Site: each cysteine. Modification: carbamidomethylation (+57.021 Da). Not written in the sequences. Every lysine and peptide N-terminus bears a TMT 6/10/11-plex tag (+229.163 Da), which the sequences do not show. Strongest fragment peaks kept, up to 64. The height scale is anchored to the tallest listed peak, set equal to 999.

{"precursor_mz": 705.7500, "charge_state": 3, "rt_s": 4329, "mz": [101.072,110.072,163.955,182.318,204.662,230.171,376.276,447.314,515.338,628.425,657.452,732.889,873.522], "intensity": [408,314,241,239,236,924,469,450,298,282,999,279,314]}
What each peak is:
m/z 376.276: y1
m/z 447.314: y2
m/z 657.452: y4
m/z 515.338: b3
m/z 628.425: b4
m/z 873.522: b7
m/z 101.072: immonium Q
m/z 230.171: whole tag
Best candidate: IATLASSLEGGQTPIAK
How sure: 90%
PTMs: only the fixed ones
Formula: C88[13C]8H165N21[15N]2O29
Calculated monoisotopic mass: 2114.2353 Da
Precursor mass error: -3.4 ppm
Bonds covered: 6 of 16
Neutral mass: 2114.228 Da
Stretches of unproven order: I1-T3, A5-S7, L8-T13, P14-I15

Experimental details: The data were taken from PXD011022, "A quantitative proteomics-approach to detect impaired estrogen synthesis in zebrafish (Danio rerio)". Organism(s): Danio rerio. Conditions of this sample: material: testis; time: 21 days exposure. The proteins underwent trypsin digestion. The spectra were recorded on Q Exactive.